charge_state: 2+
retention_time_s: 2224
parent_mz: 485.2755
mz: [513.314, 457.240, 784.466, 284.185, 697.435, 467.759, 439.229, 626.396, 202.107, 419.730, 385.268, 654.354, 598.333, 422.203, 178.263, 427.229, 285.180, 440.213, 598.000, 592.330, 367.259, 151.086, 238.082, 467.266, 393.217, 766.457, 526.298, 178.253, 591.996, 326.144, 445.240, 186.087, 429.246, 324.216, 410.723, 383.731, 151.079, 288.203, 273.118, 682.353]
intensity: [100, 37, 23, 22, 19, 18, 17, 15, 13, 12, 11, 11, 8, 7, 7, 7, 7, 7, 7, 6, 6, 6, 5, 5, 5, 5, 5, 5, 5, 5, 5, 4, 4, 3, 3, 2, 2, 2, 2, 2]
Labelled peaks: [(288.203, "y2 +RL"), (513.314, "y4 +PQ"), (626.396, "y5 +L"), (697.435, "y6 +A"), (784.466, "y7 +S"), (186.087, "b2 +GQ"), (273.118, "b3 +S"), (457.240, "b5 +AL"), (682.353, "b7 +PQ"), (419.730, "b8(2+) +R"), (766.457, "y7-H2O"), (383.731, "y7-H2O(2+)"), (326.144, "b4-H2O"), (439.229, "b5-H2O"), (440.213, "b5-NH3"), (410.723, "b8-H2O(2+)"), (429.246, "a5"), (654.354, "a7")]
Match: GQSALPQRL [99%]
Modified residues: none
Formula: C41H72N14O13
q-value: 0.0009
Protein's organism: Homo sapiens

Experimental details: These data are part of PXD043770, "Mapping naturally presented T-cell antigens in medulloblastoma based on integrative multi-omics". The sample was sourced from Homo sapiens. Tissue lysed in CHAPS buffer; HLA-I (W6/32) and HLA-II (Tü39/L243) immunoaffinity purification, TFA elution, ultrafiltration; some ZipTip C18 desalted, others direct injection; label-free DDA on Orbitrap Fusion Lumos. Sample conditions: material: brain tumor tissue; clinical group: medulloblastoma; extract: HLA class I immunoprecipitation (W6/32). Protease treatment was omitted before the peptides were measured. Acquisition: CID on Orbitrap Fusion Lumos.